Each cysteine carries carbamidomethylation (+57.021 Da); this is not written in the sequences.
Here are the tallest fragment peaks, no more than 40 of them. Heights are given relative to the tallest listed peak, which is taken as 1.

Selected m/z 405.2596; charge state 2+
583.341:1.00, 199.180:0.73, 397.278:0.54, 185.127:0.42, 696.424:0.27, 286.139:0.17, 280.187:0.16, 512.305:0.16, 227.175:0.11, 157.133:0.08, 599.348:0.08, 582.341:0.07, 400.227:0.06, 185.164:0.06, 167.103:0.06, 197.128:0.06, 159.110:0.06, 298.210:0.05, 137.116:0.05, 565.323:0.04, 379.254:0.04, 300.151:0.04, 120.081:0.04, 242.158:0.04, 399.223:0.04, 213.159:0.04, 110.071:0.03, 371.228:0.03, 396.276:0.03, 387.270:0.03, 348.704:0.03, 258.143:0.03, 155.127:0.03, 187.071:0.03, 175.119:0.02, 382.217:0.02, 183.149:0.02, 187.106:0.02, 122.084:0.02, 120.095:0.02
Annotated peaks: 185.127 y1 +R(+10) | 397.278 y3 +VI | 583.341 y5 +AD | 696.424 y6 +I | 227.175 b2 +II | 298.210 b3 +A | 512.305 b5 +DV | 199.180 a2 | 185.164 internal VI-CO | 187.071 internal AD | 213.159 internal VI | 286.139 internal ADV | 300.151 internal IAD | 399.223 internal IADV
Shortlist: {"IIADVIR(+10)": "99%"}
Modifications: a heavy SILAC label on R7; Formula: C30[13C]6H66N6[15N]4O10; Organism: Homo sapiens; Neutral mass: 808.505 Da; Residues the ladder does not order: none

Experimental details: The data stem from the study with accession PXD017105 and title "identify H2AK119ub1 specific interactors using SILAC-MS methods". Sample species: Homo sapiens. Recorded for this sample: strain: HEK293T; material: nuclear extract pull-down; extract: mononucleosome pull-down, in-gel digest; bait: H2AK119ub1 mononucleosome and unmodified H2A mononucleosome mixed. The proteins underwent trypsin digestion. Peptides were fragmented with HCD and the spectra were recorded on Q Exactive.